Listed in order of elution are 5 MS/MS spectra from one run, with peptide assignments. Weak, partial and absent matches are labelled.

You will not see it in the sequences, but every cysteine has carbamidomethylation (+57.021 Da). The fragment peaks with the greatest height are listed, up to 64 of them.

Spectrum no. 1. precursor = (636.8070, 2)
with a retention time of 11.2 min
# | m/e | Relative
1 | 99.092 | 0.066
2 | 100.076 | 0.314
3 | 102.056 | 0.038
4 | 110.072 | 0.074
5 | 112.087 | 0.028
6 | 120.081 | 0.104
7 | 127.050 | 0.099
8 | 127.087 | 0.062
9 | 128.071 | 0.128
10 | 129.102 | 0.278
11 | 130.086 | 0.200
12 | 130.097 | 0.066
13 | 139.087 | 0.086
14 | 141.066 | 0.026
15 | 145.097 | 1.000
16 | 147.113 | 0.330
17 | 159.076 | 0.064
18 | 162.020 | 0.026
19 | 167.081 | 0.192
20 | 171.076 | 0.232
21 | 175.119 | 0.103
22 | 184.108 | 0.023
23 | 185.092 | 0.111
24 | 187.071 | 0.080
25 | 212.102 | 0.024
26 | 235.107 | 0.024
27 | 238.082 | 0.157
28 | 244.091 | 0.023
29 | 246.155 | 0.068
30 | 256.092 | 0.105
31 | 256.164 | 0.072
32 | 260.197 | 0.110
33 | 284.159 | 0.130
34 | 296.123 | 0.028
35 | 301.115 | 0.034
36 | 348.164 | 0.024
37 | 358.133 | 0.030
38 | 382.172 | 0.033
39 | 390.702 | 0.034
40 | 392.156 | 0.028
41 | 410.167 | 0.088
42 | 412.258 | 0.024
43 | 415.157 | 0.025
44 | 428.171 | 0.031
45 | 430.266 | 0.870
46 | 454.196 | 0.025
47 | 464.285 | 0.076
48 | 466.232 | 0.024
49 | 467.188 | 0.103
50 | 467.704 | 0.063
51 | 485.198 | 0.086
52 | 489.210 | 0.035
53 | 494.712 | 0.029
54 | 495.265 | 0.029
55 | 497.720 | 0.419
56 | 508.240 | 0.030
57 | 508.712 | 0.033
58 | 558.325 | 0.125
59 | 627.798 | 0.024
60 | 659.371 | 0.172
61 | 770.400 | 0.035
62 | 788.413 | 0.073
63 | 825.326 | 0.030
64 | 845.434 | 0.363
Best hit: no confident match

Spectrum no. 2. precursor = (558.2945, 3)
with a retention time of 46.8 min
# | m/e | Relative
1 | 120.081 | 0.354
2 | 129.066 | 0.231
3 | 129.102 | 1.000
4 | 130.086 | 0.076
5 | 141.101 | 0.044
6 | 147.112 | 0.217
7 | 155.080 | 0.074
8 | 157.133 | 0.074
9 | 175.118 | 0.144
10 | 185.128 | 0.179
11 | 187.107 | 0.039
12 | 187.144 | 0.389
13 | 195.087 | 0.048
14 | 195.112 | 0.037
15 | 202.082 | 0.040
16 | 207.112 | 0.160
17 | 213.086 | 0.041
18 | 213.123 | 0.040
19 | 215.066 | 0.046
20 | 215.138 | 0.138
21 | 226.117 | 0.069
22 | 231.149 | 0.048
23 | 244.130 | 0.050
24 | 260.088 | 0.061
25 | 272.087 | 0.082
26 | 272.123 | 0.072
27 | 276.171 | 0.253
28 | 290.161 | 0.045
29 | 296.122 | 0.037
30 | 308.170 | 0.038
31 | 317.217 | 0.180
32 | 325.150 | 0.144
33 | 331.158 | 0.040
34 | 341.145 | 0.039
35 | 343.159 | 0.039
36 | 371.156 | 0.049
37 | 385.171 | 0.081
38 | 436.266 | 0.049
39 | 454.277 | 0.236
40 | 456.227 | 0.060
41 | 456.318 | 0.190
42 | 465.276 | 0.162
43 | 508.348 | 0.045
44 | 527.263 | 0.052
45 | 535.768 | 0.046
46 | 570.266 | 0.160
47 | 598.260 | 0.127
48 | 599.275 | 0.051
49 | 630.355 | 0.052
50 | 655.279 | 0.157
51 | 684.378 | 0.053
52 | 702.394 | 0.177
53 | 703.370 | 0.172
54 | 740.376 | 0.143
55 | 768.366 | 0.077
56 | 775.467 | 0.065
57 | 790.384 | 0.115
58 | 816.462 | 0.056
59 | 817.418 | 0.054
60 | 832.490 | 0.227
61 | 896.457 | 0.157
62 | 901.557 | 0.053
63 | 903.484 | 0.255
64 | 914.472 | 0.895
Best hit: no reliable match

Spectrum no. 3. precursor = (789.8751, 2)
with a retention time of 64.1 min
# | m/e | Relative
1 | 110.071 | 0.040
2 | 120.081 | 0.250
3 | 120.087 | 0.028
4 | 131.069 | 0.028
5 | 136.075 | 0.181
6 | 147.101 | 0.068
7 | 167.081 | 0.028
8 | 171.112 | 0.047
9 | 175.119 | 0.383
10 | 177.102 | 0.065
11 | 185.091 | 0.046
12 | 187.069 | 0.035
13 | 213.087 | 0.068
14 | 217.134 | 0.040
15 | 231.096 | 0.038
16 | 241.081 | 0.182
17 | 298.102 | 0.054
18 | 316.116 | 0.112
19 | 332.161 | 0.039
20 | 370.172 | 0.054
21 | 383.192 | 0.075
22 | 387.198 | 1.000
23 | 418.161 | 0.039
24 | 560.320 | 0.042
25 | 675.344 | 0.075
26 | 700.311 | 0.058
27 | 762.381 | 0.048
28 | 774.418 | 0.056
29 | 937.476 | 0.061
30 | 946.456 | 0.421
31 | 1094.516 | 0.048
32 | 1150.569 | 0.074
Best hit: EEGLGFPSFLDPDR
Confidence in the match: 0.90
Source protein: Protein FAM83H (FAM83H, Q6ZRV2)
Interpreted peaks:
mz,ion
120.081,F immonium
167.081,internal-PS-H2O
171.112,internal-GL
175.119,y1
185.091,internal-PS
213.087,internal-DP
231.096,a2
241.081,b2-H2O
298.102,b3-H2O
316.116,b3
332.161,internal-FPS
370.172,y3-NH3
387.198,y3
762.381,y6
946.456,y8
1150.569,y10

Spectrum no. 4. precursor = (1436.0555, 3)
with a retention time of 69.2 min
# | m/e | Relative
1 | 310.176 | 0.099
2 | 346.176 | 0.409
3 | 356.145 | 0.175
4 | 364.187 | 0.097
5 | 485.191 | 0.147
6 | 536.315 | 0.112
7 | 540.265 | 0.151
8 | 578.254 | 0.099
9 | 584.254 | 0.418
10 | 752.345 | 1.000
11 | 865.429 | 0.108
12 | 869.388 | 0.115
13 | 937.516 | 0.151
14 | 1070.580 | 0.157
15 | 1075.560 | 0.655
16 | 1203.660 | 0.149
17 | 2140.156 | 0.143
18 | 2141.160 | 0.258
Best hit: VTYMTAQGDPEEEVIGTVM(+15.99)VPGSQNNLLLKPLLPDTEYK
Confidence in the match: 0.50
Not ruled out: VTYM(+15.99)TAQGDPEEEVIGTVMVPGSQNNLLLKPLLPDTEYK, 0.10
Positional isomers that this scan does not fully resolve.
Interpreted peaks for the first candidate:
mz,ion
310.176,y2
346.176,b3-H2O
356.145,internal-PEE
364.187,b3
540.265,y4
584.254,internal-PEEEV
752.345,y6
865.429,y7
1070.580,y19++
1075.560,y9
1203.660,y10
2140.156,y19
2141.160,y19 iso1

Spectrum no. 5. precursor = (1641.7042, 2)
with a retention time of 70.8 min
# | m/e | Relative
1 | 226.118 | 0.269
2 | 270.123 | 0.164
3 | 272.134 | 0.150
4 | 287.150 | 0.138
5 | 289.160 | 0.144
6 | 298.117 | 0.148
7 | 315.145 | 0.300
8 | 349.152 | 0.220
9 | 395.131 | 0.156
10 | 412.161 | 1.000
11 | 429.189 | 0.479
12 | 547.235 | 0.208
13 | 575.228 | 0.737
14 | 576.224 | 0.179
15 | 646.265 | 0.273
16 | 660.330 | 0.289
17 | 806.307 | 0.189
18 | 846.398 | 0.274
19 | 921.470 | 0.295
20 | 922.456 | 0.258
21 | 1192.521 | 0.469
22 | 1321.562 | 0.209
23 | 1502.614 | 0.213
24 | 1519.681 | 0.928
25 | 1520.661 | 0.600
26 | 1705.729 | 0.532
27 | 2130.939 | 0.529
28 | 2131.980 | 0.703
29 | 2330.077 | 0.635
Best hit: QWNYACMPTPQSLGEPTECWWEEINR
Confidence in the match: 0.90
Source protein: Dermatopontin (DPT, Q07507)
Interpreted peaks:
mz,ion
226.118,internal-PQ
272.134,y2-NH3
287.150,a2
289.160,y2
298.117,b2-NH3
315.145,b2
349.152,internal-NYA
412.161,b3-NH3
429.189,b3
575.228,b4-NH3
646.265,b5-NH3
660.330,y5
846.398,y6
1192.521,y8
1321.562,y9
1519.681,y11
1705.729,y13
2130.939,y17

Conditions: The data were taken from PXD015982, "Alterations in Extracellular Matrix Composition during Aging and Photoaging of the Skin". Source organism: Homo sapiens. Sample details: material: skin, hip. The protease used was trypsin. MS used: LTQ Orbitrap Velos.